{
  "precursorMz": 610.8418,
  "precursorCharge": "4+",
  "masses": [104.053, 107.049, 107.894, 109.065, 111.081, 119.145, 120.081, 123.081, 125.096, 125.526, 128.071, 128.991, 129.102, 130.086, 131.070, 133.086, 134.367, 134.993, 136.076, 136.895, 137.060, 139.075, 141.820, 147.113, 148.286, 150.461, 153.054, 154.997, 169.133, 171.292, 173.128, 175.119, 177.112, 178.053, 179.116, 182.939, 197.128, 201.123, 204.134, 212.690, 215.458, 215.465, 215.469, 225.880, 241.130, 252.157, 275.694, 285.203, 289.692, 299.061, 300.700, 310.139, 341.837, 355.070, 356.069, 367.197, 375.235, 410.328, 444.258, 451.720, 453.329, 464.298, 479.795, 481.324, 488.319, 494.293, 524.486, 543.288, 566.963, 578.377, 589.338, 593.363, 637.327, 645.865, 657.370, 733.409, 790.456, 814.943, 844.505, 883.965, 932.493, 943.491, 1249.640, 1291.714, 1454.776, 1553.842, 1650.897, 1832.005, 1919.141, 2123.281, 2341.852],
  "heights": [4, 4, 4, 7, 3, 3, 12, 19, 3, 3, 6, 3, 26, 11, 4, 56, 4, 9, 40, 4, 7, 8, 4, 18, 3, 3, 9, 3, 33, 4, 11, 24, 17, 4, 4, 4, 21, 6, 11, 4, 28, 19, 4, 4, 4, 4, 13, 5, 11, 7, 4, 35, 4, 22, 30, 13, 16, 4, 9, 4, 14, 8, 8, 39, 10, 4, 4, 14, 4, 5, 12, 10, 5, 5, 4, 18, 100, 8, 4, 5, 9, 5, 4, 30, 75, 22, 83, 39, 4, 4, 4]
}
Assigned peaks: 175.119 y1 +R | 589.338 y10++ | 1291.714 y11 +N | 1454.776 y12 +Y | 1553.842 y13 +V | 1650.897 y14 +P | 285.203 b2 +KR | 481.324 b4 +PV | 578.377 b5 +P | 289.692 b5++ | 790.456 b7 +PD | 444.258 b8++ +P | 464.298 b4-NH3 | 453.329 a4 | 310.139 PPD internal | 104.053 imm(M) | 136.076 imm(Y)
ID: KRPVPPDPVYNSTLLSMTIRR (confidence 0.90)
Mods: none | Elemental formula: C108H182N32O30S | Calculated mass: 2439.3420 Da | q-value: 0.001 | Source protein: Small ribosomal subunit protein uS7 (rpsG, P74229) | Measured neutral mass: 2439.338 Da | Residues whose order the peaks leave open: K1-R2, P3-V4, P6-D7, S12-R20

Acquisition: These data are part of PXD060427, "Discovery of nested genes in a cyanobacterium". The sample was obtained from Synechocystis sp. PCC 6803. Recorded for this sample: strain: PCC 6803; material: cells; genotype: wild type with plasmid pVZ322S expressing Slr1079-3xFLAG; treatment: bait: Slr1079-3xFLAG; time: 24 h after rhamnose induction; medium: CD medium (high-density cultivation); extract: anti-FLAG co-immunoprecipitation eluate. Proteolysis was carried out with trypsin. Acquisition instrument: Q Exactive HF. The peak lists were processed by MaxQuant, which moves fragments of known charge to their 1+ m/z.